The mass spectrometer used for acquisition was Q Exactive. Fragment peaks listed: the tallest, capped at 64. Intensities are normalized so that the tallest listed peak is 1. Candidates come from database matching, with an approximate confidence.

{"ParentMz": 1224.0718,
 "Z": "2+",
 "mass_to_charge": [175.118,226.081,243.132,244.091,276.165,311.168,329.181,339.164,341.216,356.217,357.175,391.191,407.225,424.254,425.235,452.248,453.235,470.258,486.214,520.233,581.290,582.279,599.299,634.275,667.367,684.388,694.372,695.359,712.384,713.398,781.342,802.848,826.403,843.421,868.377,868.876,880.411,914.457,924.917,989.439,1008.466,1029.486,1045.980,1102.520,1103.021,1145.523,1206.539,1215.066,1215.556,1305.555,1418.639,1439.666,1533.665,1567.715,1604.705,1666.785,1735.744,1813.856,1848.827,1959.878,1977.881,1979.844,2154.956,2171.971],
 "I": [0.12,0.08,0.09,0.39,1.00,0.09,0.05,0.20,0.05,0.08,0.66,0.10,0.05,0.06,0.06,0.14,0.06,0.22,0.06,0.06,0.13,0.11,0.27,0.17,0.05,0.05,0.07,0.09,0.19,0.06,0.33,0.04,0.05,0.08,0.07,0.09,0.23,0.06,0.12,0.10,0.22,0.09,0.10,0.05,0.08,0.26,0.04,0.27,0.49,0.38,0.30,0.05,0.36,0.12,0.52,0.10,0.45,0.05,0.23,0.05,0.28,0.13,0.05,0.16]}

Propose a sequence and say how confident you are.
ENLIELMADIC(+57.02)HQVFNEDTR 0.99

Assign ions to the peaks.
ion	m/z
y1	175.12
b2-H2O	226.08
int(IE)	243.13
b2	244.09
y2	276.17
a3	329.18
b3-H2O	339.16
int(NLI)	341.22
int(LIE)	356.22
b3	357.18
y3	391.19
b4-H2O	452.25
b4-NH3	453.24
b4	470.26
y4	520.23
b5-H2O	581.29
b5-NH3	582.28
b5	599.30
y5	634.28
a6	684.39
b6-H2O	694.37
b6-NH3	695.36
b6	712.38
b6 iso1	713.40
y6	781.34
y13++	802.85
b7-NH3	826.40
b7	843.42
y14++	868.38
y14++ iso1	868.88
y7	880.41
b8	914.46
y15++	924.92
y16++	989.44
y8	1008.47
b9	1029.49
y17++	1045.98
y18++	1102.52
y18++ iso1	1103.02
y9	1145.52
p-H2O++	1215.07
p-NH3++	1215.56
y10	1305.56
y11	1418.64
b12	1439.67
y12	1533.67
b13	1567.72
y13	1604.71
b14	1666.79
y14	1735.74
b15	1813.86
y15	1848.83
y16	1977.88
b18	2171.97

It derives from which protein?
Serine-protein kinase ATM (ATM, Q13315), residues 343 to 362.

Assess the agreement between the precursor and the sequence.
theoretical_mz=1224.0701; error=+1.4 ppm.

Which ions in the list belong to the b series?
b2, b3, b4, b5, b6, b7, b8, b9, b12, b13, b14, b15 and b18.